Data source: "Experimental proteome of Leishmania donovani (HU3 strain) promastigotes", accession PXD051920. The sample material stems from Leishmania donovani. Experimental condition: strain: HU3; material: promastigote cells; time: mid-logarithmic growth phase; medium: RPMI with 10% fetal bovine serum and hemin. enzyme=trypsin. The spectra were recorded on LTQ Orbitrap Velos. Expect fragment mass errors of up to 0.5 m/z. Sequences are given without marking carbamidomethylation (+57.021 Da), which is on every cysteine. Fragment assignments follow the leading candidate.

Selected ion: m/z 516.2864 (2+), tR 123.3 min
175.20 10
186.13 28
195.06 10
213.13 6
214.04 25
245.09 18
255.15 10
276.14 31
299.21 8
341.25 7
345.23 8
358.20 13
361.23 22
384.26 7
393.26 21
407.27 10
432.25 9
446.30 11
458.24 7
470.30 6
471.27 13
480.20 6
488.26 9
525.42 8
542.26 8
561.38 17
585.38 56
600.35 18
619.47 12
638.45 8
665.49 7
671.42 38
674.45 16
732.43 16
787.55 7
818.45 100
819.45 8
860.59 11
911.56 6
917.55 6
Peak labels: {"245.09": "b2", "341.25": "b3-NH3", "358.20": "b3", "361.23": "y3", "432.25": "y4", "471.27": "b4", "561.38": "y5", "600.35": "b5", "671.42": "b6", "674.45": "y6", "787.55": "y7"}
Likeliest peptide: DELLEAITK (99%)
Calculated monoisotopic mass: 1030.5546 Da
Error: +3.5 ppm
Bond coverage: 5 of 8
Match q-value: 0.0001